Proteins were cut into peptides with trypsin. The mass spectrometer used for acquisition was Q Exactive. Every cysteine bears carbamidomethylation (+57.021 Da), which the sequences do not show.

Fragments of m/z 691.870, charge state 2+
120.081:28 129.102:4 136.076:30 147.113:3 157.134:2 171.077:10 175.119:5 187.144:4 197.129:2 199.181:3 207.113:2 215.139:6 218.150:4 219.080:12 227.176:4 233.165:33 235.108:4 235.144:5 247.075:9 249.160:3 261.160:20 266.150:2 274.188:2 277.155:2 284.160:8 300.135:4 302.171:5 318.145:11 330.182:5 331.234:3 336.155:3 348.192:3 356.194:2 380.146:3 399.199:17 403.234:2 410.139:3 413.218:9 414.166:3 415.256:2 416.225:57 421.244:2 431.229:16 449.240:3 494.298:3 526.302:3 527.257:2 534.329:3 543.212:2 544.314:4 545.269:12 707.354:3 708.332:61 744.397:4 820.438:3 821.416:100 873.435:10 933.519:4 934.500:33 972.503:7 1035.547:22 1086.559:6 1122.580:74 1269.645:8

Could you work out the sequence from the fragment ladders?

The precursor appears at m/z 691.870 with charge 2+; its neutral mass is 1381.725 Da.

Starting from water plus a proton (19.018), the y series reads from the C-terminus:
y1 175.119: +156.101 = R
y? 416.225: +241.106 = a gap that this step does not resolve
y? 545.269: +129.044 = E
y? 708.332: +163.063 = Y
y? 821.416: +113.084 = L/I
y? 934.500: +113.084 = L/I
y? 1035.547: +101.047 = T
y? 1122.580: +87.033 = S
y? 1269.645: +147.065 = F
The last y ion falls 113.09 short of MH+, which corresponds to L/I

Start at 1.007 (a proton) and follow the b series from the N-terminus:
b2 261.160: +260.153 = a gap (could be F + L/I, in either order)
b3 348.192: +87.032 = S
b4 449.240: +101.048 = T

Together the steps give LFSTLLYE<gap 241.106>R, with each open stretch written as its mass. Each L may be isoleucine.

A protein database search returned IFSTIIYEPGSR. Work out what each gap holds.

Gap 241.106 -> PGS (241.106)
Whole peptide: calculated 1381.724 Da, measured 1381.725.

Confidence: 99%
Labelled peaks: 821.416 -> y7, 1122.580 -> y10, 708.332 -> y6, 416.225 -> y4, 233.165 -> a2, 934.500 -> y8, 136.076 -> immonium Y, 120.081 -> immonium F, 1035.547 -> y9, 261.160 -> b2, 399.199 -> y4-NH3, 431.229 -> b4-H2O, 545.269 -> y5, 1269.645 -> y11, 284.160 -> internal-STI-H2O, 215.139 -> internal-TI, 175.119 -> y1, 330.182 -> b3-H2O, 302.171 -> internal-STI, 187.144 -> internal-TI-CO, 227.176 -> internal-II, 544.314 -> b5-H2O, 348.192 -> b3, 449.240 -> b4, 199.181 -> internal-II-CO, 249.160 -> internal-IY-CO, 527.257 -> y5-H2O, 421.244 -> a4, 277.155 -> internal-IY, 415.256 -> internal-STII, 197.129 -> internal-TI-H2O
Likely interfering peptide: YATILLAQTTMR (2+, m/z 691.38): 235.108 -> b2, 336.155 -> b3, 707.354 -> y6, 820.438 -> y7, 933.519 -> y8